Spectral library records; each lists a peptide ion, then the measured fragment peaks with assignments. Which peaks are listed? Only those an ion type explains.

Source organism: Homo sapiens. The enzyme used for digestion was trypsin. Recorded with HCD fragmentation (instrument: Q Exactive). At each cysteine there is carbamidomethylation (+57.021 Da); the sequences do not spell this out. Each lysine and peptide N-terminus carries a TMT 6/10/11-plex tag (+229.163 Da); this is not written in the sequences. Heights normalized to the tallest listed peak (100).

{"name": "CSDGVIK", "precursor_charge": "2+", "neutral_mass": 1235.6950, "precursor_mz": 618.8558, "ms2": {"230.170": [100, "intact tag"],"592.260": [62, "b3"],"376.276": [58, "y1"],"645.449": [50, "y4"],"748.350": [29, "b5"],"362.206": [19, "a1"],"390.200": [18, "b1"],"489.359": [17, "y2"],"720.356": [17, "a5"],"847.509": [14, "y6"],"649.280": [12, "b4"],"861.428": [10, "b6"],"609.848": [6, "p-H2O²⁺"],"477.232": [4, "b2"]}}
Confidence: confident